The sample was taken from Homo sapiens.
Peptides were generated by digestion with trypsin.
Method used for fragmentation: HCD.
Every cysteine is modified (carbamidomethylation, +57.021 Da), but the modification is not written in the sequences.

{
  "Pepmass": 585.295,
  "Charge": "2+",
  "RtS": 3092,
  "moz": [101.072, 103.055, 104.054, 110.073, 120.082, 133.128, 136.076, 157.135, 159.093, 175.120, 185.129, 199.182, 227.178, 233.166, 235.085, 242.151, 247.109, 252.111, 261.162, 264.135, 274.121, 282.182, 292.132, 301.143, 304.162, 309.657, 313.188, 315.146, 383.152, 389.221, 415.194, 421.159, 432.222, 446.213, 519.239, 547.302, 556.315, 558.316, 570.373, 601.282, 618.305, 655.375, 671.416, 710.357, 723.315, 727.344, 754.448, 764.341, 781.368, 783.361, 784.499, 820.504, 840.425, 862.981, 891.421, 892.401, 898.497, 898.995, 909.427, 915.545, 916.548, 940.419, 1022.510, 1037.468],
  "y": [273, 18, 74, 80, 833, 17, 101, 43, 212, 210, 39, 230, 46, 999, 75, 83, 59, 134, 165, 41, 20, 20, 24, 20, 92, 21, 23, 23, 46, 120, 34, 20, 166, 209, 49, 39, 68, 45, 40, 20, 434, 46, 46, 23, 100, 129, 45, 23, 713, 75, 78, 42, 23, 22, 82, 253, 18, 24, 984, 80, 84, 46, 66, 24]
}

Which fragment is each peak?
175.120 y1, 304.162 y2, 432.222 y3, 618.305 y4, 309.657 y4++, 781.368 y5, 909.427 y6, 1022.510 y7, 261.162 b2, 389.221 b3, 415.194 y3-NH3, 601.282 y4-NH3, 301.143 y4-NH3++, 764.341 y5-NH3, 891.421 y6-H2O, 892.401 y6-NH3, 446.213 y6-H2O++, 233.166 a2, 242.151 int(IQ), 264.135 int(QY-CO), 292.132 int(QY), 315.146 int(WQ), 101.072 imm Q, 120.082 imm F, 136.076 imm Y, 159.093 imm W

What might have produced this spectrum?
FIQYWQER
Estimated probability: 99%
Alternative assignments: none

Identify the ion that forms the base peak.
The ion a2 gives the peak at m/z 233.166; it corresponds to the first 2 residues (FI), charge 1+, minus CO.